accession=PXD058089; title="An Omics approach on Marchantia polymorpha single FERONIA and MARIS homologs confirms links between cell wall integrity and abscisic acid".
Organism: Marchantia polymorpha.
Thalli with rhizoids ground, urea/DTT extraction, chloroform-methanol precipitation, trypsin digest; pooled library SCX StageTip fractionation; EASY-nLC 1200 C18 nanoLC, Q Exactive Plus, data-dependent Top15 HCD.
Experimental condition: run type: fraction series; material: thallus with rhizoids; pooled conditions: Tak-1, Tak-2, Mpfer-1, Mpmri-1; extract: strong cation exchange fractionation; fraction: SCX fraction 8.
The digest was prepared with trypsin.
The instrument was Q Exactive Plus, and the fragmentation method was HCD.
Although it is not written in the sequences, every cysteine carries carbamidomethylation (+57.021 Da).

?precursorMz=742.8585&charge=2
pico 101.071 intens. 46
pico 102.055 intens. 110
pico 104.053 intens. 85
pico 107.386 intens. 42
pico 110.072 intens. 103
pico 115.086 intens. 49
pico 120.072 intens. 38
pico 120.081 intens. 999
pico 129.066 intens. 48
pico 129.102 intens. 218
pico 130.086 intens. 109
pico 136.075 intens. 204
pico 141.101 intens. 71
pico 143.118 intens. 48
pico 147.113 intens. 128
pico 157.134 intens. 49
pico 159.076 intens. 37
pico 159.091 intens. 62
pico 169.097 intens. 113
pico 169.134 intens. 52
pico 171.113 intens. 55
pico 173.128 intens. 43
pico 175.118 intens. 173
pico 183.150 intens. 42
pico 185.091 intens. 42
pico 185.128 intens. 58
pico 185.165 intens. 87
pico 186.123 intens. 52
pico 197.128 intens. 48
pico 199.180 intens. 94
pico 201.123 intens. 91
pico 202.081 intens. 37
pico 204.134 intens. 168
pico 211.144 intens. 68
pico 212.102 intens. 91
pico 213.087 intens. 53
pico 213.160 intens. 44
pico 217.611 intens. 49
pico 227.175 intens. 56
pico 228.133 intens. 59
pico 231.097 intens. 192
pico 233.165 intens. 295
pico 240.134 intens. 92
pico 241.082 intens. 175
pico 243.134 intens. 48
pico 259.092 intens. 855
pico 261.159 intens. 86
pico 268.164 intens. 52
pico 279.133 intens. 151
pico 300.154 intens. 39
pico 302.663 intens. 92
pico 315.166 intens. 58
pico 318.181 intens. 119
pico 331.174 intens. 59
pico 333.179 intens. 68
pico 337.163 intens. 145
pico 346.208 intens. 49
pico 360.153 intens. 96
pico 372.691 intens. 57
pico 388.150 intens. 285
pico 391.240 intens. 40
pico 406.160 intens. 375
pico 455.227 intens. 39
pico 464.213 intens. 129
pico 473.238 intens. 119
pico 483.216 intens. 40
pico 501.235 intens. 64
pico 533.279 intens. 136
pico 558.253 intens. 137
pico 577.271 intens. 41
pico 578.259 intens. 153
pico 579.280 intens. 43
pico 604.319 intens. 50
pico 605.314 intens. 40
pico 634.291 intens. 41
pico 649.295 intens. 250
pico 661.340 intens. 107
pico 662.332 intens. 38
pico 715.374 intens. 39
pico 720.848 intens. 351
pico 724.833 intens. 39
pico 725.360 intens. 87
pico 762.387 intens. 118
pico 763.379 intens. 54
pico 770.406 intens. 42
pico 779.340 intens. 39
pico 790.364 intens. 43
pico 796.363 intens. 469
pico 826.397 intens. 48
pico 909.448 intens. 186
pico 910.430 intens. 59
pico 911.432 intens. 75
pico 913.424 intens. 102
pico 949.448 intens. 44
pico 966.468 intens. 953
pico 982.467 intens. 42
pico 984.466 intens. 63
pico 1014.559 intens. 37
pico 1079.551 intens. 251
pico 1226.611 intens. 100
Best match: EEFIGLFANMEGK
P(correct): 0.99
Other candidates: n/a
PTMs: none
Chemical formula: C67H101N15O21S
Mass error: +0.5 ppm
Matched intensity: 60%
Organism: Marchantia polymorpha
Order taken from the database: none
Fragment annotation:
a1	102.055
M immonium	104.053
F immonium	120.081
y1-H2O	129.102
y1-NH3	130.086
internal IG-CO	143.118
y1	147.113
internal IG	171.113
y2-H2O	186.123
y2	204.134
a2	231.097
internal FI-CO	233.165
b2-H2O	241.082
b2	259.092
internal FI	261.159
y3-H2O	315.166
internal FIG	318.181
y3	333.179
b3-H2O	388.150
b3	406.160
y8 2+	455.227
y4	464.213
b4-H2O	501.235
b5-H2O	558.253
y5	578.259
y6	649.295
y7-NH3	779.340
y7	796.363
y8	909.448
y9-NH3	949.448
y9	966.468
y10	1079.551
y11	1226.611